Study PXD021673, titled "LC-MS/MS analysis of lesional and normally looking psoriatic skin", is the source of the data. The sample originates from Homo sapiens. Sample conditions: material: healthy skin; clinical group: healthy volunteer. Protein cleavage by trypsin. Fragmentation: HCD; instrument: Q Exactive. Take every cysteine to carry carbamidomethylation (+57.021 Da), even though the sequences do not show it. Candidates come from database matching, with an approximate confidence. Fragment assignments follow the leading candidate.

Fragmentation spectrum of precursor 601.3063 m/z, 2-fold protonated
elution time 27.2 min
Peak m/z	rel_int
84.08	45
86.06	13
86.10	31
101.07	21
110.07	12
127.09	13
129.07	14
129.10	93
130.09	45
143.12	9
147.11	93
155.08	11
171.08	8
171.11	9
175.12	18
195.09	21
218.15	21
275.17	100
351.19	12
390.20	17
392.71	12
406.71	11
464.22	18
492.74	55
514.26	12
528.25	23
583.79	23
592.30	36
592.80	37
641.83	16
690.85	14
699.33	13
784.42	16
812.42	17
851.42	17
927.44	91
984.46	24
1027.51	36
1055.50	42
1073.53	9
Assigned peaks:
84.08: immonium K-NH3
86.10: immonium L/I
101.07: int. GA-CO
110.07: immonium H
129.07: int. GA
129.10: y1-H2O
130.09: y1-NH3
143.12: int. GL-CO
147.11: y1
171.11: int. GL
195.09: b2
218.15: y2
275.17: y3
351.19: b3
390.20: y4
406.71: b8++
464.22: b9++
492.74: b10++
528.25: b11++
592.30: precursor-H2O++
592.80: precursor-NH3++
699.33: b7
784.42: a8
812.42: b8
851.42: y9
927.44: b9
984.46: b10
1027.51: a11
1055.50: b11
ID: GHRGFSGLDGAK
Assignment confidence: 0.99
Modified residues: none
Molecular formula: C51H80N18O16
Monoisotopic mass: 1200.6000 Da
Cleavages seen: 7 of 11
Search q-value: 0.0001
Measured neutral mass: 1200.598 Da
Order taken from the database: G1-H2, G4-G7